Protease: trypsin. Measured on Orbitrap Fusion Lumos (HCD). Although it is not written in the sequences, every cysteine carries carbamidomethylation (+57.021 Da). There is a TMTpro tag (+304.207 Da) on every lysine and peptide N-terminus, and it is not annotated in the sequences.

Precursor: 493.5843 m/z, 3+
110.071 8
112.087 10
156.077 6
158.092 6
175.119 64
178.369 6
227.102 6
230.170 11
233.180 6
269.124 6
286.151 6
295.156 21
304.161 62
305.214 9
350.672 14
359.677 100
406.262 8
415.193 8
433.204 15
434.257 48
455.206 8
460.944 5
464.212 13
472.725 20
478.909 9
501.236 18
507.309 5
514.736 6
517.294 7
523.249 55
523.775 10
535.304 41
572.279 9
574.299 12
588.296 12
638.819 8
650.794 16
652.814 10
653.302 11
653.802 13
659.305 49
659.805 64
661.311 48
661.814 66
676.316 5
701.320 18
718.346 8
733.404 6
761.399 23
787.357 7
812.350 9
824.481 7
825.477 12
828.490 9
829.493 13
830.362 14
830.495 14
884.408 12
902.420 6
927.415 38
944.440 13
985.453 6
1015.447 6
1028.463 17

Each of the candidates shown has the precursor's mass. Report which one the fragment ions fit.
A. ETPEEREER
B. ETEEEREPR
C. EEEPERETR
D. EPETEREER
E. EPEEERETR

(A)
Tally of matched b and y ions: 15 for A, 7 for B, 4 for C, 12 for D and 4 for E.

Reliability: almost certain
Annotated peaks:
R-NH3 immonium: 112.087
y1-NH3: 158.092
y1: 175.119
int(PE): 227.102
y2-H2O: 286.151
y4 2+: 295.156
y2: 304.161
intact tag: 305.214
y5-H2O 2+: 350.672
y5 2+: 359.677
a1: 406.262
y3-H2O: 415.193
y3: 433.204
b1: 434.257
y7-NH3 2+: 464.212
y7 2+: 472.725
a2: 507.309
y8-NH3 2+: 514.736
b2-H2O: 517.294
y8 2+: 523.249
b6 2+: 523.775
b2: 535.304
y4-NH3: 572.279
b7 2+: 588.296
b8 2+: 652.814
y5-NH3: 701.320
y5: 718.346
a4: 733.404
b4: 761.399
y6-NH3: 830.362
y7-NH3: 927.415
y7: 944.440
y8-NH3: 1028.463